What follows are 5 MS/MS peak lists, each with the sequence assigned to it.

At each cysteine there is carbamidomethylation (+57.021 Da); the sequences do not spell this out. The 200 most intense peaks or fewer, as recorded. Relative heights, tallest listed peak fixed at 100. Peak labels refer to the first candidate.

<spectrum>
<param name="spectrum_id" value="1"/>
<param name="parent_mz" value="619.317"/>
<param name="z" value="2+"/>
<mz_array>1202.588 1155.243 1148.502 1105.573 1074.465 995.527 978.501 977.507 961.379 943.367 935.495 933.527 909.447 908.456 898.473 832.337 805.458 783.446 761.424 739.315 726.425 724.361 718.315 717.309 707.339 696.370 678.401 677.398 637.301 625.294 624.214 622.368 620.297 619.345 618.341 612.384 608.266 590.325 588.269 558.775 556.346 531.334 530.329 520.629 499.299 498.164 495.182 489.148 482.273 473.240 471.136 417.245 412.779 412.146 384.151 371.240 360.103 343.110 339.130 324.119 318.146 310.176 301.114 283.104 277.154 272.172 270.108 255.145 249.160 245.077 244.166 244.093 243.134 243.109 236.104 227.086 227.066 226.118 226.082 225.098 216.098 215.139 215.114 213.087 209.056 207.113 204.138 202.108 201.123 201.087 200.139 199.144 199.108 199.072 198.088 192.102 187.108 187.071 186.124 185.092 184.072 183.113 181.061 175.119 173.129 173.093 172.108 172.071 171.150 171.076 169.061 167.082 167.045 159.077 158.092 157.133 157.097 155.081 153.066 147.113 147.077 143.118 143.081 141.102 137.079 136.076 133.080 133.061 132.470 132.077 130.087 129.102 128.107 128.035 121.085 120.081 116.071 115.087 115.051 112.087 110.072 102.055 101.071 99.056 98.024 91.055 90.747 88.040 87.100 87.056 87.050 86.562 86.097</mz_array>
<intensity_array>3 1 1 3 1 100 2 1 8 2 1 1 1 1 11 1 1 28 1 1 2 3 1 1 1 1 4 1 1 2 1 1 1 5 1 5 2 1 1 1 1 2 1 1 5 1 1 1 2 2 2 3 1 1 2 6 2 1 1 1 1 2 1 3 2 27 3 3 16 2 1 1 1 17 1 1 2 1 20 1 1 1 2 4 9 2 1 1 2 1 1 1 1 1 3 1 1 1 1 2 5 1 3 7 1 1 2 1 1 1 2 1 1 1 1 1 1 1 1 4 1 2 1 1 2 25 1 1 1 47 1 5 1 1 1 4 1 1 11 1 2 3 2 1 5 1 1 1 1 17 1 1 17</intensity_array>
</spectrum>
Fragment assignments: 175.12 = y1; 272.17 = y2; 371.24 = y3; 499.30 = y4; 612.38 = y5; 726.43 = y6; 783.45 = y7; 898.47 = y8; 995.53 = y9; 243.11 = b2; 158.09 = y1-NH3; 255.15 = y2-NH3; 482.27 = y4-NH3; 977.51 = y9-H2O; 978.50 = y9-NH3; 1105.57 = y10-H2O; 225.10 = b2-H2O; 226.08 = b2-NH3; 495.18 = b5-NH3; 87.06 = a1; 215.11 = a2; 172.07 = internal-GN; 185.09 = internal-PD-CO; 213.09 = internal-PD; 226.12 = internal-QP; 270.11 = internal-PDG; 384.15 = internal-PDGN; 625.29 = internal-PDGNLQ; 86.10 = imm L/I; 88.04 = imm D; 101.07 = imm Q; 112.09 = imm R-NH3; 227.09 = b2-NH3 iso1
Ranking:
1. NQPDGNLQVPR, firm
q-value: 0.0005
Neutral mass: 1236.619 Da
Stretches of unproven order: N1-Q2

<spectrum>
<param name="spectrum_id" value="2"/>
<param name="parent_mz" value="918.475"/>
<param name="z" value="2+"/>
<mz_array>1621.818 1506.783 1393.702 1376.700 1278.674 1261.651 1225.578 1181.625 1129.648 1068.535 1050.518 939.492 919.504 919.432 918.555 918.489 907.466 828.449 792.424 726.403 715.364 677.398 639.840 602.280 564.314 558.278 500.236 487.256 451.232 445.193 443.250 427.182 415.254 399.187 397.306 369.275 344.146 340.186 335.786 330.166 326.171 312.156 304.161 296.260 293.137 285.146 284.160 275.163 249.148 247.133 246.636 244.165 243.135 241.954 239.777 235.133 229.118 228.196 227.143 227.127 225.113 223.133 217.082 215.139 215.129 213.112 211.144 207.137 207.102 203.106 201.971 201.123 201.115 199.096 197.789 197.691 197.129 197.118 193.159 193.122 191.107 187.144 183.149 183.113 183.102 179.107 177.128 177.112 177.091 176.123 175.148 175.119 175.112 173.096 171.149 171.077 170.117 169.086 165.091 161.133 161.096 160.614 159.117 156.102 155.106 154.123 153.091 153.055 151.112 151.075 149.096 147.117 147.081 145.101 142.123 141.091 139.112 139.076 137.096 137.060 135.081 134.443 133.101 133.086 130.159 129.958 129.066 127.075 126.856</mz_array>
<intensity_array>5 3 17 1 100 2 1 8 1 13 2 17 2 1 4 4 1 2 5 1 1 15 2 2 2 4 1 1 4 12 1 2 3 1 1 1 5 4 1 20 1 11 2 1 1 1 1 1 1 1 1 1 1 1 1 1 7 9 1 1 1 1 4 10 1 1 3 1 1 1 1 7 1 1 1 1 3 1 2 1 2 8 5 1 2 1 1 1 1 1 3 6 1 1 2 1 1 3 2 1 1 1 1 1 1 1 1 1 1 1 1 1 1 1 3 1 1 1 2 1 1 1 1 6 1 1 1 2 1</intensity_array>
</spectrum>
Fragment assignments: 175.12 = y1; 304.16 = y2; 451.23 = y3; 564.31 = y4; 677.40 = y5; 792.42 = y6; 939.49 = y7; 1068.54 = y8; 1181.63 = y9; 1278.67 = y10; 639.84 = y10++; 1393.70 = y11; 1506.78 = y12; 1621.82 = y13; 215.14 = b2; 330.17 = b3; 443.25 = b4; 558.28 = b5; 1050.52 = y8-H2O; 1261.65 = y10-NH3; 197.13 = b2-H2O; 312.16 = b3-H2O; 187.14 = a2; 415.25 = a4; 183.15 = internal-PL-CO; 201.12 = internal-DL-CO; 211.14 = internal-PL; 217.08 = internal-TD; 229.12 = internal-DL; 243.14 = internal-LE; 326.17 = internal-LDP; 340.19 = internal-PLE; 344.15 = internal-DLD; 445.19 = internal-TDLD; 487.26 = internal-PLEF; 602.28 = internal-PLEFD; 715.36 = internal-PLEFDL; 176.12 = y1 iso1
Ranking:
1. ITDLDPLEFDLLFER, firm
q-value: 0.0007
Neutral mass: 1834.935 Da
Stretches of unproven order: I1-T2

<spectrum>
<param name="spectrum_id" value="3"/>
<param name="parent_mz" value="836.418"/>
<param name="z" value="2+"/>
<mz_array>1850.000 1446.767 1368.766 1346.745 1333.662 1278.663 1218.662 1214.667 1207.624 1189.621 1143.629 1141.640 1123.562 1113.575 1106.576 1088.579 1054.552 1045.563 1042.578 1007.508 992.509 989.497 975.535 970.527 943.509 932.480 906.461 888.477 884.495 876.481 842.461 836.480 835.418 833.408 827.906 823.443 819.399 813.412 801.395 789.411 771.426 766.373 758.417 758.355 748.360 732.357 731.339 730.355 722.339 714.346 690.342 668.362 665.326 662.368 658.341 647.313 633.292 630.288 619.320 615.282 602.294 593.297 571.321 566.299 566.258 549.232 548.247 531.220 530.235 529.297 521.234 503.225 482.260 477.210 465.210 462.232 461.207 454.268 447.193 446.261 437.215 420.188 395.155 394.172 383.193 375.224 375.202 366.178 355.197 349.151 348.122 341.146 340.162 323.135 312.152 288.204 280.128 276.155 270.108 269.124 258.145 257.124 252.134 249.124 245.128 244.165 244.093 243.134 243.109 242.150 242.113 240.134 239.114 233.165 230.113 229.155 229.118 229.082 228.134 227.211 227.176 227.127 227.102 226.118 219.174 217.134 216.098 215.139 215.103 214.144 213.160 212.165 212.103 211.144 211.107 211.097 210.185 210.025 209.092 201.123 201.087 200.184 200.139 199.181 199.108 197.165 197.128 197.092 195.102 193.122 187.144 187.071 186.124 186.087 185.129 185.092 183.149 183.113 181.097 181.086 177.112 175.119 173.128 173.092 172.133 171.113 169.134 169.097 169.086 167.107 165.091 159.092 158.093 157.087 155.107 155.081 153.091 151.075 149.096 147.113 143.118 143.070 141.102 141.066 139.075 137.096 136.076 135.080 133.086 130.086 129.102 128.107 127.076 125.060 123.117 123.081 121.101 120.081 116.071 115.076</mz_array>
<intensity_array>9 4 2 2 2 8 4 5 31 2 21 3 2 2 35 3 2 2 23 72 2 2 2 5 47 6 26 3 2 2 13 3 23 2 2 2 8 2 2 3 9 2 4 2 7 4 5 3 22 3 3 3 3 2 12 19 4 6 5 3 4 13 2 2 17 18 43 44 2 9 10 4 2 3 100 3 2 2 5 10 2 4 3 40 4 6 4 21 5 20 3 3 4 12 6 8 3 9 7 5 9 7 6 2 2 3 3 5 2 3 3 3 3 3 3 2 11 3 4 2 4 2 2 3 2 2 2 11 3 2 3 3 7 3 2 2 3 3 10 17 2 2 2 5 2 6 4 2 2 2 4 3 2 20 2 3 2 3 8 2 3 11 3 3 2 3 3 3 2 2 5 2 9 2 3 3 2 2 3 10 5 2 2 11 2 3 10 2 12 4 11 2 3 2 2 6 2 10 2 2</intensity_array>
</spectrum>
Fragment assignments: 147.11 = y1; 276.16 = y2; 375.22 = y3; 446.26 = y4; 593.30 = y5; 722.34 = y6; 906.46 = y8; 1007.51 = y9; 1106.58 = y10; 1207.62 = y11; 1278.66 = y12; 209.09 = b2; 280.13 = b3; 394.17 = b4; 465.21 = b5; 566.26 = b6; 665.33 = b7; 766.37 = b8; 129.10 = y1-H2O; 130.09 = y1-NH3; 258.15 = y2-H2O; 529.30 = y5-CH4SO; 658.34 = y6-CH4SO; 771.43 = y7-CH4SO; 842.46 = y8-CH4SO; 943.51 = y9-CH4SO; 989.50 = y9-H2O; 1042.58 = y10-CH4SO; 1143.63 = y11-CH4SO; 1189.62 = y11-H2O; 1214.67 = y12-CH4SO; 548.25 = b6-H2O; 549.23 = b6-NH3; 647.31 = b7-H2O; 748.36 = b8-H2O; 819.40 = b9-H2O; 932.48 = b10-H2O; 181.10 = a2; 252.13 = a3; 366.18 = a4; 437.22 = a5; 827.91 = p-NH3++; 141.10 = internal-PA-CO; 143.12 = internal-AV-CO; 155.08 = internal-AT-H2O; 158.09 = internal-AN-CO; 169.10 = internal-PA; 171.11 = internal-AV; 173.09 = internal-AT; 173.13 = internal-TV-CO; 183.11 = internal-TV-H2O; 185.13 = internal-AI; 186.09 = internal-AN; 201.12 = internal-TV; 211.11 = internal-VE-H2O; 215.14 = internal-IE-CO; 229.12 = internal-VE; 243.13 = internal-IE; 257.12 = internal-ANA; 348.12 = internal-EM(+15.99)A; 447.19 = internal-EM(+15.99)AV; 461.21 = internal-AIEM(+15.99)
Ranking:
1. (-17.03)-QPANATVTAIEM(+15.99)AVEK, firm
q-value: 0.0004
Neutral mass: 1670.821 Da
Stretches of unproven order: Q1-P2, A9-I10

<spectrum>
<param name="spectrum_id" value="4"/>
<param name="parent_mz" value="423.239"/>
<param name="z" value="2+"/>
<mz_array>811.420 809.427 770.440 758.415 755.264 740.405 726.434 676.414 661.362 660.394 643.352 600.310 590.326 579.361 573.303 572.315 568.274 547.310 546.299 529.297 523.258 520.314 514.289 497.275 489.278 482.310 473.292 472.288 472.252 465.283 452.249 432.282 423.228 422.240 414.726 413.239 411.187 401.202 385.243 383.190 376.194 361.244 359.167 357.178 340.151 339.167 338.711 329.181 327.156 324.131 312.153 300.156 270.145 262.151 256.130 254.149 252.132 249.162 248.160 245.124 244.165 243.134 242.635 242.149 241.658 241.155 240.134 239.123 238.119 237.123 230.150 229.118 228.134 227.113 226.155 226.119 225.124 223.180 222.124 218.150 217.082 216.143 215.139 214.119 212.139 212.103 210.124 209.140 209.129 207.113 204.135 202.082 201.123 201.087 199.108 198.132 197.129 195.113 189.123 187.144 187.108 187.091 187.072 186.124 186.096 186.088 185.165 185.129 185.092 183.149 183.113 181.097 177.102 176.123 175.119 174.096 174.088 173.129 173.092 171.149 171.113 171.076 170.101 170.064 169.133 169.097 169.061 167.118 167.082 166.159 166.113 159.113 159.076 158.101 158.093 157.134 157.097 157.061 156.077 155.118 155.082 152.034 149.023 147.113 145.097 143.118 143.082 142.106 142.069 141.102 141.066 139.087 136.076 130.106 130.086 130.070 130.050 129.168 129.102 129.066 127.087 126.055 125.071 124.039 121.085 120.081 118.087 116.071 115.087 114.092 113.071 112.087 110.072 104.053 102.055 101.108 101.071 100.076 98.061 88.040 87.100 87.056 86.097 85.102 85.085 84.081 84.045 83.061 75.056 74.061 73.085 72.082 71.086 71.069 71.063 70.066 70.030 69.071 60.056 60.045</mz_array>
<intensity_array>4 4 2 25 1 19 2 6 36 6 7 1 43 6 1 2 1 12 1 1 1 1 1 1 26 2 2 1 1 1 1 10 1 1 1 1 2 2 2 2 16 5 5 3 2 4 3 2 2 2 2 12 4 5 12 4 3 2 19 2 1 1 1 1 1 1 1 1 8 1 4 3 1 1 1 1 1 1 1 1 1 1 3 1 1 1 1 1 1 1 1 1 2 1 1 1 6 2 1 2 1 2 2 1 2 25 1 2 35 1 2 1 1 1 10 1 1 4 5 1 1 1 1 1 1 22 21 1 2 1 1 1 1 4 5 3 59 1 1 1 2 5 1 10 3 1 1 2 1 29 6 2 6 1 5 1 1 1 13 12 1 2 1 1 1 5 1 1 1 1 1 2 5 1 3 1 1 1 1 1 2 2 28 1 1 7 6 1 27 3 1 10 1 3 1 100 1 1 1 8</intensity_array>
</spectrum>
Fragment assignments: 147.11 = y1; 248.16 = y2; 361.24 = y3; 432.28 = y4; 547.31 = y5; 660.39 = y6; 186.09 = b2; 129.10 = y1-H2O; 130.09 = y1-NH3; 230.15 = y2-H2O; 529.30 = y5-H2O; 770.44 = y7-H2O; 169.06 = b2-NH3; 158.09 = a2; 414.73 = p-NH3++; 74.06 = imm T; 84.05 = imm Q-NH3; 84.08 = imm K-NH3; 86.10 = imm L/I; 88.04 = imm D; 101.07 = imm Q; 101.11 = imm K; 85.09 = imm K-NH3 iso1; 87.10 = imm L/I iso1; 170.06 = b2-NH3 iso1; 249.16 = y2 iso1
Ranking:
1. GQLDALTK, firm
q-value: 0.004
Neutral mass: 844.463 Da
Stretches of unproven order: G1-Q2

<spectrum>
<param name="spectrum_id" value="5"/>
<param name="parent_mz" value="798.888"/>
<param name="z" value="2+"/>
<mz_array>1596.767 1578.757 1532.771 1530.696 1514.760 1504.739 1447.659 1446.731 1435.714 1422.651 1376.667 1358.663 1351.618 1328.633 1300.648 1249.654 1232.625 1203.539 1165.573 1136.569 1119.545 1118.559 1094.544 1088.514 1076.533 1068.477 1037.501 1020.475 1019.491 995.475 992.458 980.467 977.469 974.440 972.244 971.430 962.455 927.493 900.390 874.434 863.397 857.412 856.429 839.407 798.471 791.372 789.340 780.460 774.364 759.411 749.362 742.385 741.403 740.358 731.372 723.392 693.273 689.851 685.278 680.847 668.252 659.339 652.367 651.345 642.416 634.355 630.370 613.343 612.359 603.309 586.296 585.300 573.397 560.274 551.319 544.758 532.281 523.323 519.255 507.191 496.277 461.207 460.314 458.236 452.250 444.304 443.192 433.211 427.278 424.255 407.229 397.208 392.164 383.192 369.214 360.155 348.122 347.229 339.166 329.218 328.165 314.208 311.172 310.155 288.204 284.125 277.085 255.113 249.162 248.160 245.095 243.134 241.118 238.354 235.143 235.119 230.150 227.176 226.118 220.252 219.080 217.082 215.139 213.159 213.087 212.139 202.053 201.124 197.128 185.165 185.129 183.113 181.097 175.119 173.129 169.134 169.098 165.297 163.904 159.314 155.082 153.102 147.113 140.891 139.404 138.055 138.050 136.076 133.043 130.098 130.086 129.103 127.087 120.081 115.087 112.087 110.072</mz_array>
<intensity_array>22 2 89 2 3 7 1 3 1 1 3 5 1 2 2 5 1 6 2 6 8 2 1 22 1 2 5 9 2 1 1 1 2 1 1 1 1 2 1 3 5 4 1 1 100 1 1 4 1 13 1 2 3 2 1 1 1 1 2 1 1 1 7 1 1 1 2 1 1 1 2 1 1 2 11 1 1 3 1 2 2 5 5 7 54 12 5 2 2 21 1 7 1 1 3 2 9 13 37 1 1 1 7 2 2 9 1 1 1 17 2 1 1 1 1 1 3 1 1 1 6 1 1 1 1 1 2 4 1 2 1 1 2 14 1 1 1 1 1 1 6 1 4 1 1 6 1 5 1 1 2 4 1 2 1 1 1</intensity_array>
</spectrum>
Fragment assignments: 175.12 = y1; 444.30 = y3; 630.37 = y5; 759.41 = y6; 874.43 = y7; 1037.50 = y8; 519.26 = y8++; 1136.57 = y9; 1249.65 = y10; 689.85 = y11++; 219.08 = b2; 348.12 = b3; 461.21 = b4; 560.27 = b5; 1422.65 = b12; 427.28 = y3-NH3; 612.36 = y5-H2O; 613.34 = y5-NH3; 741.40 = y6-H2O; 742.39 = y6-NH3; 856.43 = y7-H2O; 857.41 = y7-NH3; 1019.49 = y8-H2O; 1020.48 = y8-NH3; 1118.56 = y9-H2O; 1119.55 = y9-NH3; 1232.63 = y10-NH3; 680.85 = y11-H2O++; 155.08 = b2-CH4SO; 284.13 = b3-CH4SO; 397.21 = b4-CH4SO; 443.19 = b4-H2O; 496.28 = b5-CH4SO; 659.34 = b6-CH4SO; 774.36 = b7-CH4SO; 974.44 = b9-CH4SO; 1358.66 = b12-CH4SO; 433.21 = a4; 532.28 = a5; 1596.77 = p; 112.09 = imm R-NH3; 136.08 = imm Y
Ranking:
1. AM(+15.99)EIVYDEADLRR, firm
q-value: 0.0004
Neutral mass: 1595.761 Da
Stretches of unproven order: A1-M2, A9-D10, L11-R12

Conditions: Protease for the digest: trypsin. Acquisition was done on Q Exactive. Peaks come from MaxQuant's processed lists, in which most multiply charged fragments are given as 1+.